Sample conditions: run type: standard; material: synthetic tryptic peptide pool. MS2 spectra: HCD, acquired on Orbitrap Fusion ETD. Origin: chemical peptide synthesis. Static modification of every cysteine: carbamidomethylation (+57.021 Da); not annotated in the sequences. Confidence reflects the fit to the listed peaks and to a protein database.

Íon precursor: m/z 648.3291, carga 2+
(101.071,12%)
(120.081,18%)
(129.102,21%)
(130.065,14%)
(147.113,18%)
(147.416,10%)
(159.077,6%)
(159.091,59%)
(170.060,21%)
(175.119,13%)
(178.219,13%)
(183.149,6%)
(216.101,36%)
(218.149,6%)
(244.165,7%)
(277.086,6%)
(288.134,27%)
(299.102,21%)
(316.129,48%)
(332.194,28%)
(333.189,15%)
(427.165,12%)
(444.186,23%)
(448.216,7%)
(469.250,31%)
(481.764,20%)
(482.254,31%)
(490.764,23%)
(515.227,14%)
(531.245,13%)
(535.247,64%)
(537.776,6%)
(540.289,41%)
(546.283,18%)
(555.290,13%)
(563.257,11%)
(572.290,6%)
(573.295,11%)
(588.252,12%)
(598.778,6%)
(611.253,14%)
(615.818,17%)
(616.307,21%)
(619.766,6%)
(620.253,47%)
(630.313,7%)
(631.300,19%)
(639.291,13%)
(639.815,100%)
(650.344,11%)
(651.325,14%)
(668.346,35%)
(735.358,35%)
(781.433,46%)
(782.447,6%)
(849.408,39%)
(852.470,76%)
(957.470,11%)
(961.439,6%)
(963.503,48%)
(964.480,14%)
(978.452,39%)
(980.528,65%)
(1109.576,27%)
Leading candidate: WEQALQAHNAK
ID confidence: confident
Modifications: none; Calculated mass: 1294.6418 Da; Order not shown by the fragments: none
Fragment matches:
147.113  y1
218.149  y2
332.194  y3
469.250  y4
540.289  y5
668.346  y6
781.433  y7
852.470  y8
980.528  y9
490.764  y9++
1109.576  y10
555.290  y10++
316.129  b2
444.186  b3
515.227  b4
964.480  b8
129.102  y1-H2O
651.325  y6-NH3
963.503  y9-NH3
482.254  y9-NH3++
546.283  y10-H2O++
427.165  b3-NH3
531.245  b9-NH3++
288.134  a2
639.815  prec-NH3++
101.071  imm Q
159.091  imm W
782.447  y7 13C